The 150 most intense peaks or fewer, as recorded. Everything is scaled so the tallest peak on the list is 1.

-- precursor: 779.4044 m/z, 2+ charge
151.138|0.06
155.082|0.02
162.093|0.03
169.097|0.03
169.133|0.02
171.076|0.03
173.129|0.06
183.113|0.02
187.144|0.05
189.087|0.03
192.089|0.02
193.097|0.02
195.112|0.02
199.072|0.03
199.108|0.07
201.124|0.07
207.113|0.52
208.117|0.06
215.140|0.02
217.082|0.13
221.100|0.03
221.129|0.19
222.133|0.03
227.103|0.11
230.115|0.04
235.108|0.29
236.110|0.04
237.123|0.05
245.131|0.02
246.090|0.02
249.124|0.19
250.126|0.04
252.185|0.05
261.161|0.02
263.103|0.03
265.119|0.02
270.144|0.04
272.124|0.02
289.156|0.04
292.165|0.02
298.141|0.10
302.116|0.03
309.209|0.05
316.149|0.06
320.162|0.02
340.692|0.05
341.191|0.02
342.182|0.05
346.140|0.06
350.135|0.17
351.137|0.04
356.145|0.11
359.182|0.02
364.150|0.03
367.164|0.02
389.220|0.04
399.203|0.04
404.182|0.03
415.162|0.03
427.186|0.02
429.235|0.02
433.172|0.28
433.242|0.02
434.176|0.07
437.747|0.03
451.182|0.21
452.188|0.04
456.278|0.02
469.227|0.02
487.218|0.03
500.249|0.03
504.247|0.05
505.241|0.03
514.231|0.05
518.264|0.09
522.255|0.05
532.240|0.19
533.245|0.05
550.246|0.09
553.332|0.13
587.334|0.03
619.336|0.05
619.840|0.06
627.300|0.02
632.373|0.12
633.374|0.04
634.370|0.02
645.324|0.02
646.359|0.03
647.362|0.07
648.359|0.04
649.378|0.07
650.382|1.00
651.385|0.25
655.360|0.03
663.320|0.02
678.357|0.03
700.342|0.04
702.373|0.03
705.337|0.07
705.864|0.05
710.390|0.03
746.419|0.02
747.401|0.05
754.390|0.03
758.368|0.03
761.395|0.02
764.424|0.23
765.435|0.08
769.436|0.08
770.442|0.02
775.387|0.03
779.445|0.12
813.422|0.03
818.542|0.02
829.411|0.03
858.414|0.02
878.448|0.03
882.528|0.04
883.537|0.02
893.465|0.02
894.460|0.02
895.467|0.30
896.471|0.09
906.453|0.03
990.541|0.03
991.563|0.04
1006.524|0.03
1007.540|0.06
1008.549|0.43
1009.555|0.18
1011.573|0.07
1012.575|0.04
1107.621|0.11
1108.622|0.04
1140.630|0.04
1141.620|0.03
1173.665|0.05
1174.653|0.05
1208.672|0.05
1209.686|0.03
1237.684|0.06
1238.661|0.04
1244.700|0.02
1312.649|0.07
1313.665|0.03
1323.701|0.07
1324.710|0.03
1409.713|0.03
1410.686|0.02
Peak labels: 650.382 [y6], 207.113 [a2], 1008.549 [y9], 895.467 [y8], 235.108 [b2], 433.172 [b4-H2O], 651.385 [y6 13C], 764.424 [y7], 451.182 [b4], 532.240 [b5-H2O], 1009.555 [y9 13C], 350.135 [b3], 217.082 [int. DT], 553.332 [y5], 632.373 [y6-H2O], 1107.621 [y10], 298.141 [int. DTV-H2O], 896.471 [y8 13C], 550.246 [b5], 765.435 [y7 13C], 201.124 [int. TV], 1323.701 [y12], 434.176 [b4-H2O 13C], 173.129 [int. TV-CO], 151.138 [y1], 346.140 [int. FDT-H2O], 316.149 [int. DTV], 208.117 [a2 13C], 522.255 [a5], 252.185 [y2], 533.245 [b5-H2O 13C], 747.401 [y7-NH3], 342.182 [int. PPF], 309.209 [y3], 1208.672 [y11], 1108.622 [y10 13C], 351.137 [b3 13C], 399.203 [int. PPFG], 452.188 [b4 13C], 236.110 [b2 13C], 633.374 [y6-H2O 13C], 263.103 [int. FD], 990.541 [y9-H2O], 189.087 [int. DT-CO], 1324.710 [y12 13C], 199.072 [int. DT-H2O], 500.249 [int. PPFGT], 364.150 [int. FDT], 878.448 [y8-NH3], 645.324 [b6-H2O], 195.112 [int. PP], 245.131 [int. IM], 429.235 [int. DTVI], 246.090 [int. MN], 746.419 [y7-H2O], 183.113 [int. TV-H2O], 456.278 [y4]
Match: SFDTVIMNPPFGTK[Label:2H(4)]
Posterior probability: 0.99
PTMs: a SILAC label on K14 | Chemical formula: C71H104[2H]4N16O21S | Error: +6.1 ppm | Intensity explained: 63% | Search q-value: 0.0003 | Protein: rRNA N(6)-adenosine-methyltransferase METTL5 (METTL5, Q9NRN9) | Residues: 119-132 | Precursor neutral mass: 1556.794 Da | Order not fixed by the main ion series: S1-F2

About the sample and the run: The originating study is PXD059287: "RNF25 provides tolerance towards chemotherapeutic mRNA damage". The sample comes from Homo sapiens. The study asks how cells tolerate RNA damage caused by the chemotherapeutic nucleoside analogue azacytidine, and identifies RNF25 as a resistance factor and GCN1/GCN2 as mediators of the integrated stress response. Triple-SILAC-labelled HAP1 cells of different genotypes (control AAVS, RNF25, GCN1 or GCN2 knockout) were treated with cytidine or azacytidine for 4 hours. Labels were pooled, and ubiquitylome (diGly) and phosphoproteome enrichments were analysed. Protease for the digest: trypsin. The mass spectrometer used was Q Exactive Plus, with HCD as the fragmentation method.